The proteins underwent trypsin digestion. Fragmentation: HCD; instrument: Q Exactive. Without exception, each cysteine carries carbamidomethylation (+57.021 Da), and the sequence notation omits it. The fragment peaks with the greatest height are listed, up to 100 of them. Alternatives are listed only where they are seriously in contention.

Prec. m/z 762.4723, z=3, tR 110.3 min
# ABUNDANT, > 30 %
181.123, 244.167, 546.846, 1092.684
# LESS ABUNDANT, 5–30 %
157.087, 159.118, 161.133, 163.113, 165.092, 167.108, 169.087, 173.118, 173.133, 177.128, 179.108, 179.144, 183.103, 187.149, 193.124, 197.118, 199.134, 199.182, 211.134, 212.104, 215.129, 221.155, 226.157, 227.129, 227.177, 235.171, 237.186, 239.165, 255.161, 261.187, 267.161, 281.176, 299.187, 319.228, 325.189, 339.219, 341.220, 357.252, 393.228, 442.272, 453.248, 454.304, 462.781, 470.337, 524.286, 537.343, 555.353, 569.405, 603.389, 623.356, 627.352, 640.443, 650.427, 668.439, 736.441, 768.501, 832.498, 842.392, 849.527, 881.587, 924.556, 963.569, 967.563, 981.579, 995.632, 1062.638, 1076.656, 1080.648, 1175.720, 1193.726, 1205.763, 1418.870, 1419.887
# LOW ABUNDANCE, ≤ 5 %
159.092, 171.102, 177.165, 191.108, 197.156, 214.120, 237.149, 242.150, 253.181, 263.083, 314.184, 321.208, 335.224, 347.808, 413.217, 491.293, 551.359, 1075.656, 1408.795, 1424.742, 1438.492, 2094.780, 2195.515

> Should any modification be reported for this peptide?
No, none to report.

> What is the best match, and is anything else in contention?
LLGGITIAQGGVLPNIQAVLLPK, 99%

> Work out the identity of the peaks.
- a2, 199.182
- PN internal, 212.104
- GGV internal, 214.120
- y2-H2O, 226.157
- b2, 227.177
- IQ internal, 242.150
- y2, 244.167
- LPN internal, 325.189
- b4, 341.220
- y3, 357.252
- PNIQ internal, 453.248
- b5, 454.304
- y4, 470.337
- PNIQA internal, 524.286
- b6-H2O, 537.343
- y10++, 546.846
- b6, 555.353
- y5, 569.405
- y11++, 603.389
- PNIQAV internal, 623.356
- y6, 640.443
- b7-H2O, 650.427
- b7, 668.439
- y7, 768.501
- b9-H2O, 849.527
- y8, 881.587
- b10, 924.556
- b11-H2O, 963.569
- b11, 981.579
- y9, 995.632
- b12-H2O, 1062.638
- y10-NH3, 1075.656
- y10-NH3 13C, 1076.656
- b12, 1080.648
- y10, 1092.684
- b13-H2O, 1175.720
- b13, 1193.726
- y11, 1205.763
- y14, 1418.870

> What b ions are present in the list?
b2, b4, b5, b6, b7, b10, b11, b12 and b13.

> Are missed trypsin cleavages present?
No missed cleavages.

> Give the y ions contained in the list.
y2, y3, y4, y5, y6, y7, y8, y9, y10, y11 and y14.